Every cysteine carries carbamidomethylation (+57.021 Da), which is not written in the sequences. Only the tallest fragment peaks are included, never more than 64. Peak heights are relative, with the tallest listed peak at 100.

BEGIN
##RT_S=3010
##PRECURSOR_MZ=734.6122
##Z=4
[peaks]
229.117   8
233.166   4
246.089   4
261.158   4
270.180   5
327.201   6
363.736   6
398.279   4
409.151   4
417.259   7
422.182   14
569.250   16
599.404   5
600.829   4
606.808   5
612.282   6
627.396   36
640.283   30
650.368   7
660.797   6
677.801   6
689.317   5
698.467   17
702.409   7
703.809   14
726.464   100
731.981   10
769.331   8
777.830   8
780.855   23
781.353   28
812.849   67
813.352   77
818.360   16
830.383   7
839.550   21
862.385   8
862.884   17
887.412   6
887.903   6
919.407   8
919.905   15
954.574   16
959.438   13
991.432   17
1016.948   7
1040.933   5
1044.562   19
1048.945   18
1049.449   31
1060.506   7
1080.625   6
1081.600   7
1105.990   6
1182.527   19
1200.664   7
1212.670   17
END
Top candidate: FLRPIVIDGSNVAM[+15.9949]SHGNK[+114.0429]EAFSCR - 99%
Chemical formula: C125H199N39O39S2 | Mass error: -1.1 ppm | Intensity explained: 80% | Order not shown by the fragments: F1-L2, P4-I5, G9-S10, A13-M14, S15-H16, G17-K19, S23-R25
Explained peaks: internal-ID (229.117) | a2 (233.166) | b2 (261.158) | b6^2 (363.736) | b3 (417.259) | y3 (422.182) | y4 (569.250) | a5 (599.404) | b5 (627.396) | y5 (640.283) | a6 (698.467) | y11^2 (703.809) | b6 (726.464) | y6 (769.331) | y13-CH4SO^2 (780.855) | y13-CH4SO^2 iso1 (781.353) | y13^2 (812.849) | y13^2 iso1 (813.352) | y14-CH4SO^2 (830.383) | b7 (839.550) | y14^2 (862.385) | y15-CH4SO^2 (887.412) | y15^2 (919.407) | y15^2 iso1 (919.905) | b8 (954.574) | y17-CH4SO^2 (959.438) | y17^2 (991.432) | y18-CH4SO^2 (1016.948) | y18^2 (1048.945) | y18^2 iso1 (1049.449) | b10-H2O (1080.625) | b10-NH3 (1081.600) | y9 (1182.527) | b11 (1212.670)

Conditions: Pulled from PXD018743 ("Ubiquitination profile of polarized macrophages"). Organism: Mus musculus. Recorded for this sample: material: macrophages; treatment: interleukin-4; extract: K-ε-GG ubiquitin remnant peptide enrichment. Digestion protease: trypsin. Setup: Q Exactive, HCD.